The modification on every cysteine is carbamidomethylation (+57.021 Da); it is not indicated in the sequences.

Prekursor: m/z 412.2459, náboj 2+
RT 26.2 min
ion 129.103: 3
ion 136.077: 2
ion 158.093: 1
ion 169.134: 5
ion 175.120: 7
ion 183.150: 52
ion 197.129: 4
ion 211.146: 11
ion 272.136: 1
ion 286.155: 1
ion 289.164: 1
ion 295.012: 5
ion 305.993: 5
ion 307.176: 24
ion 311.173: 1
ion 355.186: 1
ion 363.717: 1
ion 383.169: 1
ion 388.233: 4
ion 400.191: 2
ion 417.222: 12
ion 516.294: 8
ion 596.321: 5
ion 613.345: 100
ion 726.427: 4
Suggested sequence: PLPVNQR
Estimated confidence: very high, 99%
Modified residues: none | Formula: C36H62N12O10 | Calculated monoisotopic mass: 822.4712 Da | Precursor error: +7.4 ppm | Matched intensity: 91% | From protein: Proteasome subunit beta type-5 (PSMB5, P28074) | Location: 10-16 | Protein's organism: Homo sapiens
Peaks accounted for:
158.09	y1-NH3
169.13	internal-PV-CO
175.12	y1
183.15	a2
197.13	internal-PV
211.15	b2
286.16	y2-NH3
307.18	y5^2
311.17	internal-PVN
363.72	y6^2
400.19	y3-NH3
417.22	y3
516.29	y4
596.32	y5-NH3
613.35	y5
726.43	y6

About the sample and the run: The origin of the sample is Homo sapiens. Proteins were cut into peptides with trypsin. Note that fragmentation was by HCD.